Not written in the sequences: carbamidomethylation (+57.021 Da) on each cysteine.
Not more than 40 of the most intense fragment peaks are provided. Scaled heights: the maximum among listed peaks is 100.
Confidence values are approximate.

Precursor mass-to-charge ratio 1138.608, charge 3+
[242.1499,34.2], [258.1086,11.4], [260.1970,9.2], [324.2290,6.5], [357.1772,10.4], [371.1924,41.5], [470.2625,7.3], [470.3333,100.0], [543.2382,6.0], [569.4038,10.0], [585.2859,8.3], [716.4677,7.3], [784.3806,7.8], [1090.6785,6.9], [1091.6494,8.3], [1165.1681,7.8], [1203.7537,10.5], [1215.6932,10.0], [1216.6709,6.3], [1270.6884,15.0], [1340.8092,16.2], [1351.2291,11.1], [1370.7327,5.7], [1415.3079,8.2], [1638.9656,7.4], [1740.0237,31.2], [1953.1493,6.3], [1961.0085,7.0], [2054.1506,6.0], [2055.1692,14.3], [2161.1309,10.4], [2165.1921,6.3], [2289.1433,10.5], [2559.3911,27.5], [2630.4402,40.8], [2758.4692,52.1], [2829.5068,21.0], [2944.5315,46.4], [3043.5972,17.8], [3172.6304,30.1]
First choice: IQEVDAGAAETFQTNVTGQLHLFNLFVPLIK (prob. 99%)
Modified residues: none
Formula: C157H245N39O46
Explained intensity: 90%
Cleavages seen: 21 of 30
From protein: Short chain dehydrogenase (SMACR_01191, A0A8S8ZXZ9)
Observed mass: 3412.802 Da
Residues the ladder does not order: I1-Q2, F12-Q13, N15-V16, G18-L20, F23-L25, P28-L29, I30-K31
Interpreted peaks:
[242.1499,34.2] "b2", [258.1086,11.4] "int. QE", [260.1970,9.2] "y2", [324.2290,6.5] "int. PLI", [357.1772,10.4] "int. QEV", [371.1924,41.5] "b3", [470.2625,7.3] "b4", [470.3333,100.0] "y4", [543.2382,6.0] "unassigned", [569.4038,10.0] "y5", [585.2859,8.3] "b5", [716.4677,7.3] "y6", [784.3806,7.8] "b8", [1090.6785,6.9] "y9", [1091.6494,8.3] "unassigned", [1165.1681,7.8] "y20++", [1203.7537,10.5] "y10", [1215.6932,10.0] "y21++", [1216.6709,6.3] "unassigned", [1270.6884,15.0] "unassigned", [1340.8092,16.2] "y11", [1351.2291,11.1] "y24++", [1370.7327,5.7] "y25-H2O++", [1415.3079,8.2] "unassigned", [1638.9656,7.4] "y14", [1740.0237,31.2] "y15", [1953.1493,6.3] "y17", [1961.0085,7.0] "unassigned", [2054.1506,6.0] "y18", [2055.1692,14.3] "y18 M+1", [2161.1309,10.4] "unassigned", [2165.1921,6.3] "y19-NH3", [2289.1433,10.5] "unassigned", [2559.3911,27.5] "y22", [2630.4402,40.8] "y23", [2758.4692,52.1] "y25", [2829.5068,21.0] "y26", [2944.5315,46.4] "b27", [3043.5972,17.8] "y28", [3172.6304,30.1] "y29"

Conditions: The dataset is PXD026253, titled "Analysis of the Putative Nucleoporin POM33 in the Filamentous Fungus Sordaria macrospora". Material from Sordaria macrospora was analysed. Conditions of this sample: material: mycelium; medium: biomalt maize medium (BMM), liquid; time: 3 days growth; extract: anti-TagRFP-T pulldown, in-gel tryptic digest. Proteins were subjected to digestion with trypsin. The data come from Q Exactive HF. Peaks come from MaxQuant's processed lists, in which most multiply charged fragments are given as 1+.